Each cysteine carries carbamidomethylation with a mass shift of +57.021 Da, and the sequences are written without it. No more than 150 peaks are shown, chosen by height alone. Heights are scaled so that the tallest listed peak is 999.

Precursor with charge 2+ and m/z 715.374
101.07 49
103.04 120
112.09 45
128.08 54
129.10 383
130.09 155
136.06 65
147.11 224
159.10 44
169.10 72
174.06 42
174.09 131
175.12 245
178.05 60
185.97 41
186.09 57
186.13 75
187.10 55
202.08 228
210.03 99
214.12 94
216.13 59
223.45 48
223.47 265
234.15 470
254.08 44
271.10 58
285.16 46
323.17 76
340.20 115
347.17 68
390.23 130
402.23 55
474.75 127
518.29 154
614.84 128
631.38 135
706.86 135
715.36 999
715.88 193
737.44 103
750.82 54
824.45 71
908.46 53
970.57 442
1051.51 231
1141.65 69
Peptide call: NSSGNPNKIQGVSK
Confidence: firm
Bonds covered: 8 of 13
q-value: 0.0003
Fragment ions:
234.15  y2
970.57  y9
129.10  y1-H2O
202.08  b2
147.11  y1
130.09  y1-NH3
518.29  y5
631.38  y6
706.86  parent-NH3 2+
174.09  a2
390.23  y4
614.84  y12 2+
340.20  int. PNK
1141.65  y11
216.13  y2-H2O
271.10  b3-H2O
186.09  int. QG
101.07  immonium Q
285.16  int. QGV

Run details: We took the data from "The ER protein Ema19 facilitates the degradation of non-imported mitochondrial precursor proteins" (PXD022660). The study covers Chlamydomonas reinhardtii and Saccharomyces cerevisiae. Protease: trypsin. Instrument = Q Exactive HF. Fragment m/z values are singly charged equivalents where a charge could be assigned, and as recorded otherwise.